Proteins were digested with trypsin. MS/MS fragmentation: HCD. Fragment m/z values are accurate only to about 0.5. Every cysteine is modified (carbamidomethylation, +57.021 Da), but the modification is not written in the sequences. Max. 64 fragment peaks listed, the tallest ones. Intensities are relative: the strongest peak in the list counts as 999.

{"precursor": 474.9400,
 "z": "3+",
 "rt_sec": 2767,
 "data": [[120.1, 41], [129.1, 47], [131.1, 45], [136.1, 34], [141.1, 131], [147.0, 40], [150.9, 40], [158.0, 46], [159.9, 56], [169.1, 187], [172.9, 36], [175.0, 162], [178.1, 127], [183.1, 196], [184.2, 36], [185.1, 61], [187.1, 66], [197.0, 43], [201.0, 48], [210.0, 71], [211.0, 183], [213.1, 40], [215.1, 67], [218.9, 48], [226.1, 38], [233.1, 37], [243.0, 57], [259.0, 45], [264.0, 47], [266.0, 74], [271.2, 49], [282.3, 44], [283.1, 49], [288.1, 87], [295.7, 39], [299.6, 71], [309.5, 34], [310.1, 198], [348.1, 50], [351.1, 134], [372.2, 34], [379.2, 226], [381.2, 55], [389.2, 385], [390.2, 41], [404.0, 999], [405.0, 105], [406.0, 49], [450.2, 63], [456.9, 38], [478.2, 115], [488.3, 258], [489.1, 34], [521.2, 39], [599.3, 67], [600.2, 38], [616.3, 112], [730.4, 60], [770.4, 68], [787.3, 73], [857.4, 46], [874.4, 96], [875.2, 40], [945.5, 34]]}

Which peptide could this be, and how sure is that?
PAPLVASGNQVTLR (99%)

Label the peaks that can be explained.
{"175.0": "y1", "288.1": "y2", "389.2": "y3", "488.3": "y4", "616.3": "y5", "730.4": "y6", "874.4": "y8", "945.5": "y9", "169.1": "b2", "379.2": "b4", "478.2": "b5", "404.0": "b9 2+", "158.0": "y1-NH3", "599.3": "y5-NH3", "141.1": "a2", "351.1": "a4", "310.1": "b7-H2O 2+ or b7-NH3 2+", "390.2": "y3 M+1", "489.1": "y4 M+1"}

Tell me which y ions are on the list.
y1, y2, y3, y4, y5, y6, y8 and y9.

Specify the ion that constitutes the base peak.
For m/z 404.0, the assignment is b9 2+: the first 9 residues (PAPLVASGN), charge 2+.

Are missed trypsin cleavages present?
It has none.